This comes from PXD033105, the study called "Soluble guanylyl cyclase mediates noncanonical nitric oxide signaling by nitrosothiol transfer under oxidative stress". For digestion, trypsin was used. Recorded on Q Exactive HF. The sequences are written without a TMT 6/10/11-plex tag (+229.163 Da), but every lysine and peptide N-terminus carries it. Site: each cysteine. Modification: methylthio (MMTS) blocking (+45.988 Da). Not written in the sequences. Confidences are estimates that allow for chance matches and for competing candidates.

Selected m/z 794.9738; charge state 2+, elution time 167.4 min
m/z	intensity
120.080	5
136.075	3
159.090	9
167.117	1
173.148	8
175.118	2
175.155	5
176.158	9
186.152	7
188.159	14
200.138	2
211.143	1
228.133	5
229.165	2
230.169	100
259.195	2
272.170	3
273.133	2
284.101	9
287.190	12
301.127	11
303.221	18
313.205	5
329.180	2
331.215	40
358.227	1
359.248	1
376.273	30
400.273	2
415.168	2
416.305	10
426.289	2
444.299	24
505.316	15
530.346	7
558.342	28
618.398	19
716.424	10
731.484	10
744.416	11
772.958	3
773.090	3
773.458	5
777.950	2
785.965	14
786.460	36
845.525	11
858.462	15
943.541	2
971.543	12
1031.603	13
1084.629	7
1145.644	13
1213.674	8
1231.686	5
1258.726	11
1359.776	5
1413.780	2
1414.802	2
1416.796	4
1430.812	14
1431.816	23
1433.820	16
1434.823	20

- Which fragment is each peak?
  376.273: y1+ +K, 505.316: y2+ +E, 618.398: y3+ +L, 731.484: y4+ +L, 845.525: y5+ +N, 1031.603: y6+ +W, 1145.644: y7+ +N, 1258.726: y8+ +I, 331.215: b1+ +T, 444.299: b2+ +I, 558.342: b3+ +N, 744.416: b4+ +W, 858.462: b5+ +N, 971.543: b6+ +L, 1084.629: b7+ +L, 1213.674: b8+ +E, 359.248: y1-NH3+, 426.289: b2-H2O+, 303.221: a1+, 416.305: a2+, 530.346: a3+, 716.424: a4+, 785.965: precursor-H2O++, 786.460: precursor-NH3++, 200.138: int(IN-CO), 228.133: int(IN), 273.133: int(NW-CO), 301.127: int(NW), 415.168: int(NWN), 159.090: immonium W, 230.169: tag ion

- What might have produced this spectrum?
  1. TINWNLLEK: 99%